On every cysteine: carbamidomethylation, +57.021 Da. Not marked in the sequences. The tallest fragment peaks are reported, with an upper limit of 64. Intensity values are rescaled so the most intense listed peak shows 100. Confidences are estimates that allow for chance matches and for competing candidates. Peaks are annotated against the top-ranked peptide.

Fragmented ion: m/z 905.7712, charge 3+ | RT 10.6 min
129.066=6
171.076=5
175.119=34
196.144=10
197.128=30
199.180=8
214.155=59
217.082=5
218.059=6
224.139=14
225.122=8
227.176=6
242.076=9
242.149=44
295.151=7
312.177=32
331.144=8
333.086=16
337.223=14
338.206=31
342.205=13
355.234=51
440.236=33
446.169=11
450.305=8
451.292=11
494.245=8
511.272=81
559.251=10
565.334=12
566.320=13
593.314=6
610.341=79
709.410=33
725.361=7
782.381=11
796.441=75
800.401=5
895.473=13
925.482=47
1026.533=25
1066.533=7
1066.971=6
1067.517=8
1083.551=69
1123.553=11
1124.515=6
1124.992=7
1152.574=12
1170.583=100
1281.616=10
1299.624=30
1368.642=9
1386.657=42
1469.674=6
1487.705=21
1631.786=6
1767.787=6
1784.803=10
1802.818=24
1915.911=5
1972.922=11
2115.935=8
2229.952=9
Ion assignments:
ion	m/z
y1	175.119
int. LL-28	199.180
a2	214.155
int. SE	217.082
int. CG	218.059
b2-18	224.139
b2-17	225.122
int. LL	227.176
b2	242.149
y2-17	295.151
y2	312.177
int. CGL	331.144
int. DCG	333.086
b3-18	337.223
b3-17	338.206
b3	355.234
y3	440.236
int. LDCG	446.169
b4-18	450.305
b4-17	451.292
y4-17	494.245
y4	511.272
b5-18	565.334
b5-17	566.320
y5-17	593.314
y5	610.341
y6	709.410
b6-18	725.361
b7-18	782.381
y7	796.441
b7	800.401
b8-18	895.473
y8	925.482
y9	1026.533
b10-18	1066.533
b10-17	1067.517
y10	1083.551
b11-18	1123.553
y11-18	1152.574
y11	1170.583
y12-18	1281.616
y12	1299.624
y13-18	1368.642
y13	1386.657
y14	1487.705
y18-18	1784.803
y18	1802.818
y19	1915.911
y20	1972.922
y21-17	2115.935
Plausible peptides:
1. QLLLDCGLGNGSTSESGTESVVAQHR (firm, 99%)
Mods: only the fixed ones; Precursor error: -0.4 ppm; Backbone bonds with an ion: 19 of 25; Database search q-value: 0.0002; Precursor neutral mass: 2714.292 Da; Residues the ladder does not order: Q1-L2, L4-C6, G9-S12

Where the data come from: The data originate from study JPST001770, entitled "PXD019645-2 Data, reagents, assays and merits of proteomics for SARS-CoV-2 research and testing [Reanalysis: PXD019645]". The protein sample was treated with trypsin for digestion. Acquired on Orbitrap Fusion Lumos.